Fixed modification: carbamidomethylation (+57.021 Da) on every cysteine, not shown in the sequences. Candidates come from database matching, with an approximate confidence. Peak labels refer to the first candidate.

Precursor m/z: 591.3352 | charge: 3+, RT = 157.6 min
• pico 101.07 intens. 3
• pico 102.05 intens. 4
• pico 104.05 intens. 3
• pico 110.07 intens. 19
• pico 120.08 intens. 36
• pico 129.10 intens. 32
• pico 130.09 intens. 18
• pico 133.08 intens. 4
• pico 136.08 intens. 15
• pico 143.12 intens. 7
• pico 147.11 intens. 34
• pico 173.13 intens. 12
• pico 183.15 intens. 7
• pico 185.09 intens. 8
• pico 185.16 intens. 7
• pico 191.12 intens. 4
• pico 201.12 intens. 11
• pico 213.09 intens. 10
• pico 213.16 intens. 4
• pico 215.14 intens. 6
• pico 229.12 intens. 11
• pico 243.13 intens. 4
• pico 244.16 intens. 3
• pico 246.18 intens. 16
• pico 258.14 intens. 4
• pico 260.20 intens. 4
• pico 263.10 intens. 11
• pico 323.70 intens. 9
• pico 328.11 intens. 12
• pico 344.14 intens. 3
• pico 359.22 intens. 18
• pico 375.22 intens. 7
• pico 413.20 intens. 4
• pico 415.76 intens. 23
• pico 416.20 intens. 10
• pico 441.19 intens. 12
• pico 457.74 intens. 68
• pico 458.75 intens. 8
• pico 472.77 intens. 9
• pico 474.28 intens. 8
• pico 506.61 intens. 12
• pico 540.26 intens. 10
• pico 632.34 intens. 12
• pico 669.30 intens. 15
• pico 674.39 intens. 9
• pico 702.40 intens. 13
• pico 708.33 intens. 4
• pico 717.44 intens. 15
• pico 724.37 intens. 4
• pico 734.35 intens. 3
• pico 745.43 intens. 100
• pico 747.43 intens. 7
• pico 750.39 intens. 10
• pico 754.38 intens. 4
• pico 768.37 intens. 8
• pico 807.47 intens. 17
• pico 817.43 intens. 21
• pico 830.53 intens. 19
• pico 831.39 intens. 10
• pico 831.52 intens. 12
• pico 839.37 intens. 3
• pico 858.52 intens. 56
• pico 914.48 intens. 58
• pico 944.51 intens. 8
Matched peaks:
* 147.11 = y1 +K
* 246.18 = y2 +V
* 375.22 = y3 +E
* 474.28 = y4 +V
* 702.40 = y6 +DL
* 817.43 = y7 +D
* 914.48 = y8 +P
* 457.74 = y8^2
* 674.39 = b6
* 745.43 = b7 +A
* 858.52 = b8 +L
* 129.10 = y1-18
* 130.09 = y1-17
* 191.12 = b4-17^2
* 143.12 = a2
* 185.09 = int(PD-28)
* 185.16 = int(LV-28)
* 201.12 = int(DL-28)
* 213.09 = int(PD)
* 213.16 = int(LV)
* 229.12 = int(DL)
* 328.11 = int(PDD)
* 344.14 = int(DDL)
* 441.19 = int(LPDD)
* 669.30 = int(PDDLVE)
* 102.05 = Imm-E
* 136.08 = Imm-Y
Possible peptides:
1. IGARIYALPDDLVEVK: 99%
Modifications: none
Mass error: -2.4 ppm
Explained intensity: 61%
Protein: Plastin-1 (PLS1, Q14651)
Stretches of unproven order: I1-Y6, D11-L12

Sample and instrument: The sample is from Homo sapiens. Conditions of this sample: material: colorectal tissue, microdissected cells (FFPE); clinical group: adenoma. The proteins were cleaved with trypsin. Method used for fragmentation: HCD.